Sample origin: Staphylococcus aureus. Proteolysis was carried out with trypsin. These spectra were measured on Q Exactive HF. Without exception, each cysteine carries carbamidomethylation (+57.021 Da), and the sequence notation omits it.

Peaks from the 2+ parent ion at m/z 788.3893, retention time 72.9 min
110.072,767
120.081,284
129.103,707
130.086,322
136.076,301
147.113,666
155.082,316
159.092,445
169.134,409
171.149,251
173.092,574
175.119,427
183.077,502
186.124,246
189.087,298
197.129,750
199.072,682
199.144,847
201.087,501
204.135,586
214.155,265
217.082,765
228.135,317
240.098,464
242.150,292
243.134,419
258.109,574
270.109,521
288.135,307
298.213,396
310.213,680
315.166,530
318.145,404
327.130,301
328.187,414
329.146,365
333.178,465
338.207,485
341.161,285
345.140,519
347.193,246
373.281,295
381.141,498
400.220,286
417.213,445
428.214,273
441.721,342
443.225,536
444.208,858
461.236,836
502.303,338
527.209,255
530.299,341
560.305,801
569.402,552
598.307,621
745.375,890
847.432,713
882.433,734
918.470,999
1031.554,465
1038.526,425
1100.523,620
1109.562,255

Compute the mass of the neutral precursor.
Evaluating 2 × (m/z − 1.00728) gives 1574.764 Da.

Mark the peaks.
mz,ion
147.113,y1
204.135,y2
333.178,y3
461.236,y4
560.305,y5
847.432,y7
918.470,y8
1031.554,y9
201.087,b2
129.103,y1-H2O
130.086,y1-NH3
186.124,y2-H2O
315.166,y3-H2O
443.225,y4-H2O
444.208,y4-NH3
183.077,b2-H2O
270.109,b3-H2O
527.209,b5-H2O
173.092,a2
327.130,internal-SEQ-H2O
345.140,internal-SEQ
159.092,imm. W

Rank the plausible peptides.
EASEQLATWVQEGK (confidence 99%)

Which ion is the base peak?
The annotation at m/z 918.470 is y8, which stands for the last 8 residues (ATWVQEGK), charge 1+.